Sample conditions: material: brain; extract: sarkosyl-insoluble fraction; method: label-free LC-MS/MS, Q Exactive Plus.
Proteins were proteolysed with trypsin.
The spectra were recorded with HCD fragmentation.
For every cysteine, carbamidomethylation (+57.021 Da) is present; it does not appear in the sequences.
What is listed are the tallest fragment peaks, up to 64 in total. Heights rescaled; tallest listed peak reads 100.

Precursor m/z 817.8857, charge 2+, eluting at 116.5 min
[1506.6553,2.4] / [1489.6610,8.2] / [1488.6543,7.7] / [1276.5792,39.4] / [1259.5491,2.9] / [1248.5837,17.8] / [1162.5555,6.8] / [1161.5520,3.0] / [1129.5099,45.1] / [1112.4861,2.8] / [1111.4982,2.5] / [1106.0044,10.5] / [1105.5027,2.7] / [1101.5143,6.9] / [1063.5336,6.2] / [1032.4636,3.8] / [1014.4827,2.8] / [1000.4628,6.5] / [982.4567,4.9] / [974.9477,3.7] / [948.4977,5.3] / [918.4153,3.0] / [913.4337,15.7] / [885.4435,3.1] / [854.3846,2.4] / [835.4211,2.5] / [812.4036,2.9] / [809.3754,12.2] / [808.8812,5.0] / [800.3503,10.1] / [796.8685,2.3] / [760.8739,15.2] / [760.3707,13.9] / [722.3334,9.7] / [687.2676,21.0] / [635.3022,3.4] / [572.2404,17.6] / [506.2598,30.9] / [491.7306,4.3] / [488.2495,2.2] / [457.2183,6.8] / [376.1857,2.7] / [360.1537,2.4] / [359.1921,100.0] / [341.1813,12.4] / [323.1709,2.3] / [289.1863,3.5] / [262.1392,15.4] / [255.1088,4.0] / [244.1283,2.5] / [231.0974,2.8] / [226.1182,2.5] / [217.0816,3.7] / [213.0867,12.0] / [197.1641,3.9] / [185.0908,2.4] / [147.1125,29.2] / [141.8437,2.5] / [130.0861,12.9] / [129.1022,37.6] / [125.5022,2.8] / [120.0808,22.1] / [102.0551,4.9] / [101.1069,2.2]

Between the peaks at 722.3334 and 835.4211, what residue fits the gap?
The separation is 113.0877, consistent with leucine or isoleucine (L/I) at residue mass 113.0841.

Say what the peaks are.
101.1069 imm. K, 102.0551 imm. E, 120.0808 imm. F, 129.1022 y1-H2O, 130.0861 y1-NH3, 147.1125 y1, 185.0908 PD-CO internal, 213.0867 PD internal, 217.0816 SE internal, 244.1283 y2-H2O, 255.1088 b2-NH3, 262.1392 y2, 341.1813 y3-H2O, 359.1921 y3, 360.1537 FPD internal, 457.2183 b4, 488.2495 y4-H2O, 491.7306 b9-H2O^2, 506.2598 y4, 572.2404 b5, 635.3022 y5, 687.2676 b6, 722.3334 y6, 760.3707 y13^2, 760.8739 y13^2 isotope, 800.3503 b7, 808.8812 p-H2O^2, 809.3754 p-NH3^2, 835.4211 y7, 885.4435 a8, 913.4337 b8, 948.4977 y8, 982.4567 b9-H2O, 1000.4628 b9, 1063.5336 y9, 1101.5143 a10, 1111.4982 b10-H2O, 1112.4861 b10-NH3, 1129.5099 b10, 1248.5837 a11, 1259.5491 b11-NH3, 1276.5792 b11, 1488.6543 b13, 1489.6610 b13 isotope

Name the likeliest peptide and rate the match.
DRANDDLLSEFPDK
Chance of being right: 99%

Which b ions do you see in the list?
b4, b5, b6, b7, b8, b9, b10, b11 and b13.